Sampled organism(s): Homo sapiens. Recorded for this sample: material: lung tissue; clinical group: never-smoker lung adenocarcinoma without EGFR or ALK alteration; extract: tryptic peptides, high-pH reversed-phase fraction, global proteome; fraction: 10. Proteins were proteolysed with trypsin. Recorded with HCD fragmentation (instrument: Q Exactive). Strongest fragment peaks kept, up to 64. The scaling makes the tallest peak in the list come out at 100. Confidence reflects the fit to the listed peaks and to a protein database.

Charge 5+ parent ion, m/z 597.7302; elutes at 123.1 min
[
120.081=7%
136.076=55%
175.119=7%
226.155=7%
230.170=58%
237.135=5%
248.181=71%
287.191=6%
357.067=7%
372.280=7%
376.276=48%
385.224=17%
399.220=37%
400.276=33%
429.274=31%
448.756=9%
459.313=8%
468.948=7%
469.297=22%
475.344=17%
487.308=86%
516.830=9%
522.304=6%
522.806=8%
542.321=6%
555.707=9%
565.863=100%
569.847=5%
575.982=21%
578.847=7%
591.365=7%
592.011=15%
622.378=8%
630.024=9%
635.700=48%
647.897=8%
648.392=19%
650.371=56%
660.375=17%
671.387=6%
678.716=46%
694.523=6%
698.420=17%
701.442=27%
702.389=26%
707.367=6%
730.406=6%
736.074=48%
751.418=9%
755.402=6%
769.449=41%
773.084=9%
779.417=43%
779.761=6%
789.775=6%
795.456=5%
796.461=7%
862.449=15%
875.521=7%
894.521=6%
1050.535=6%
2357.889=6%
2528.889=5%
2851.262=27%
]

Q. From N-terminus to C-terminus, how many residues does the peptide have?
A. It has 23 residues.

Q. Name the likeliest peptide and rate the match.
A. (tmt)-GLSYETAENPRPVGQLADRPEVK(tmt)
P(correct): 0.99
Next best: nothing close

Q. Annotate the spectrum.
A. 136.076 (imm(Y)); 230.170 (cleaved tag); 287.191 (b1); 372.280 (a2); 376.276 (y1); 400.276 (b2); 429.274 (y5++); 459.313 (a3); 469.297 (b3-H2O); 475.344 (y2); 487.308 (b3); 522.304 (y7++); 522.806 (y7++ M+1); 569.847 (y8-H2O++); 578.847 (y8++); 622.378 (a4); 635.700 (y15+++); 650.371 (b4); 671.387 (y10++); 678.716 (y16+++); 701.442 (y4); 702.389 (y17+++); 736.074 (y18+++); 751.418 (a5); 769.449 (y12++); 779.417 (b5); 862.449 (y21+++)